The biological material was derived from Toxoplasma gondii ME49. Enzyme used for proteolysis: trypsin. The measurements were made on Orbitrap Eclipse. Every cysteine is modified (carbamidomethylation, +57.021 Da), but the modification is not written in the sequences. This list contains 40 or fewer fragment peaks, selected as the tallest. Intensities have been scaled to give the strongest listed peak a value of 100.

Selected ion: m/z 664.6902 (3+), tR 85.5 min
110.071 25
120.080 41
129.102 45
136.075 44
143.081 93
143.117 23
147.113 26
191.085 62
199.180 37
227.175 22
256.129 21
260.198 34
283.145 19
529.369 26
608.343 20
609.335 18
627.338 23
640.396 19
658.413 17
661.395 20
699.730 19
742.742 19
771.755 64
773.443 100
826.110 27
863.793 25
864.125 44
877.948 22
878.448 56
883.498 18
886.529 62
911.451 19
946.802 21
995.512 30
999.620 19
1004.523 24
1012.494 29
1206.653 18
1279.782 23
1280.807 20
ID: SSVTTTSNSGALLDEVAVLK [90%]
Mods: none; Chemical formula: C84H146N22O33; Precursor mass error: +3.3 ppm; Matched intensity: 29%; Cleavages seen: 7 of 19; Order not shown by the fragments: S1-A11, V16-V18
Ions assigned:
* 147.113 = y1
* 260.198 = y2
* 529.369 = y5
* 658.413 = y6
* 773.443 = y7
* 886.529 = y8
* 999.620 = y9
* 129.102 = y1-H2O
* 640.396 = y6-H2O
* 256.129 = b3-H2O